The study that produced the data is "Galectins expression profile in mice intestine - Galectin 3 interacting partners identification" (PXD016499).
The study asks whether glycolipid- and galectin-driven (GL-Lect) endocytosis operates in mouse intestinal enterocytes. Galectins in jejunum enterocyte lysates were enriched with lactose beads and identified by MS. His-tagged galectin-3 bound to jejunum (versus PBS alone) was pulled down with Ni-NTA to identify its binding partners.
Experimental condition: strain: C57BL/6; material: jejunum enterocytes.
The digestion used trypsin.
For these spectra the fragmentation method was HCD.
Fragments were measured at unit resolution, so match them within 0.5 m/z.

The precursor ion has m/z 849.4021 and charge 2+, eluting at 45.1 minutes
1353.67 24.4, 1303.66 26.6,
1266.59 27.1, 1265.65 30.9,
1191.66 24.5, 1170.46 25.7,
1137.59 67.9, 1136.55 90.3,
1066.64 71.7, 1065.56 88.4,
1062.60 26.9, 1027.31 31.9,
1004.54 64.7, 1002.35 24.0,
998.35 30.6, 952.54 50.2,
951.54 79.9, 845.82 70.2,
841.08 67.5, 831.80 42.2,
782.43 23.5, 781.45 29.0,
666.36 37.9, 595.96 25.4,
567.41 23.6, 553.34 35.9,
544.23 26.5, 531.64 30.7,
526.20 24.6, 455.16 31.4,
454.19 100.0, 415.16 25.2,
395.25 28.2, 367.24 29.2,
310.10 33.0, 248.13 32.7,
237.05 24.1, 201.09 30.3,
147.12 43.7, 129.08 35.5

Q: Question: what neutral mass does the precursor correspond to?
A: Taking the proton mass 1.00728 off the m/z and then multiplying by 2 gives 1696.790 Da.

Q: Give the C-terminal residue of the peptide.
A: Lysine, written K.

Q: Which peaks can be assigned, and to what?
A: 310.10 [y_2 +YK], 367.24 [y_3 +G], 454.19 [y_4 +S], 553.34 [y_5 +V], 666.36 [y_6 +L], 781.45 [y_7 +D], 951.54 [y_9 +GL], 1065.56 [y_10 +N], 1136.55 [y_11 +A], 1265.65 [y_12 +E], 129.08 [y_1-H2O], 415.16 [b_6-H2O], 544.23 [b_7-H2O], 1303.66 [a_15], 147.12 [y_1 or a_2], 455.16 [y_4+i], 952.54 [y_9+i], 1066.64 [y_10+i], 1137.59 [y_11+i], 1266.59 [y_12+i]

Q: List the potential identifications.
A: SSGGGSEANGLDLVSGYK
Reliability: very strong
Could also be: none in contention

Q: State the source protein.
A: Tight junction protein ZO-3 (Tjp3, Q9QXY1), residues 156 to 173.

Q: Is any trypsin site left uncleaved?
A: The peptide contains none.